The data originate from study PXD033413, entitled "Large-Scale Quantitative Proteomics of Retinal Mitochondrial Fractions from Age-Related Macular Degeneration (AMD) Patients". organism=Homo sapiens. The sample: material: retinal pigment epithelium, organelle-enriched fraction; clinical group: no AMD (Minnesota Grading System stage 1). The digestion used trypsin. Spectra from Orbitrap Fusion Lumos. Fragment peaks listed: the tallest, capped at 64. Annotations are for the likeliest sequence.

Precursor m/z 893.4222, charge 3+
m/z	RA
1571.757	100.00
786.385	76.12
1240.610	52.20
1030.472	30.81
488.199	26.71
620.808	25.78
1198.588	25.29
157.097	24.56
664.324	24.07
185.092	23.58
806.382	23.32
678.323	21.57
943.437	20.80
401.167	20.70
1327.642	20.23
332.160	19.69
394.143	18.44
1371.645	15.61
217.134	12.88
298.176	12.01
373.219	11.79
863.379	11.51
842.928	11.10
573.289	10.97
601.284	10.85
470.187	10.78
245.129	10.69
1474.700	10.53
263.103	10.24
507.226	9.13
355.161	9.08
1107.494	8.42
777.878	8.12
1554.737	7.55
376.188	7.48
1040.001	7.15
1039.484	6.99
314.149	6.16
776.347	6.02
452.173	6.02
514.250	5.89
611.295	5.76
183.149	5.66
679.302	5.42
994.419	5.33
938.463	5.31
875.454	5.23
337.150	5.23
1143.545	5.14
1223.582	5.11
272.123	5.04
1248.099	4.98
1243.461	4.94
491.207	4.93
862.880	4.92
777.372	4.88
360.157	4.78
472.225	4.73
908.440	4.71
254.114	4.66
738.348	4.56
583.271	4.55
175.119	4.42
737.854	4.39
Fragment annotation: [(157.097, "a2"), (175.119, "y1"), (185.092, "b2"), (245.129, "int MI"), (254.114, "b3-H2O"), (263.103, "int FD"), (272.123, "b3"), (298.176, "int SPI"), (314.149, "int PFS-H2O"), (332.160, "int PFS"), (355.161, "b4-H2O"), (360.157, "int DMI"), (373.219, "y3"), (376.188, "int DIF"), (394.143, "int FDM"), (401.167, "int PSTD"), (470.187, "b5-H2O"), (472.225, "y8^2+"), (488.199, "b5"), (507.226, "y9-NH3^2+"), (514.250, "int PSTDI"), (573.289, "a6"), (583.271, "b6-H2O"), (601.284, "b6"), (620.808, "y11^2+"), (664.324, "y12^2+"), (678.323, "y6"), (737.854, "y13^2+"), (777.372, "y14-H2O^2+"), (777.878, "y14-NH3^2+"), (786.385, "y14^2+"), (806.382, "y7"), (842.928, "y15^2+"), (863.379, "b8"), (908.440, "y16^2+"), (943.437, "y8"), (994.419, "b9"), (1030.472, "y9"), (1039.484, "y18^2+"), (1107.494, "b10"), (1143.545, "y10"), (1223.582, "y11-NH3"), (1240.610, "y11"), (1327.642, "y12"), (1474.700, "y13"), (1554.737, "y14-NH3"), (1571.757, "y14")]
Peptide candidates:
1. SPSTDIFDMIPFSPISHQSSMPTR (0.99)
Monoisotopic mass: 2677.2516 Da
Matched intensity: 85%
Bond coverage: 17 of 23
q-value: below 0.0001
Protein's organism: Homo sapiens
Order not fixed by the main ion series: S1-P2, T4-D5, F7-D8, S19-M21, P22-T23